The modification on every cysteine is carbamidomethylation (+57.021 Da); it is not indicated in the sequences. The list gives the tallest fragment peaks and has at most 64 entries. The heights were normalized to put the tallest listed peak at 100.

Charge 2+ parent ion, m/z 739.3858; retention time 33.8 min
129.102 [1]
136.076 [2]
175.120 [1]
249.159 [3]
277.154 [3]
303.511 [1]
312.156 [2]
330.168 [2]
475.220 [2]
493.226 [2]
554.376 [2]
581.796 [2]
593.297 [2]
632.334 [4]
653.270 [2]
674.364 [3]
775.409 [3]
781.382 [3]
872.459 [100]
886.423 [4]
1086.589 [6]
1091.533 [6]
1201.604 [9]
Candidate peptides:
  YLDTLPTSGNALGR, near certain, 99%
Mods: none
Theoretical neutral mass: 1476.7573 Da
Share of listed intensity explained: 84%
Bonds covered: 7 of 13
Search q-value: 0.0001
Taxon: Chlamydomonas reinhardtii
Observed mass: 1476.757 Da
Order not shown by the fragments: Y1-L2, S8-G13
Annotation: 136.076 imm(Y); 175.120 y1; 249.159 a2; 277.154 b2; 312.156 internal LDT-H2O; 330.168 internal LDT; 475.220 b4-H2O; 493.226 b4; 674.364 y7; 775.409 y8; 872.459 y9; 1086.589 y11; 1201.604 y12

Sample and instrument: This sample is of Chlamydomonas reinhardtii origin. Experimental condition: material: cells, membrane-enriched pellet; treatment: control (UV-B blocked); time: 16 h; medium: High Salt Medium. Cleavage enzyme: trypsin. The data come from Q Exactive HF.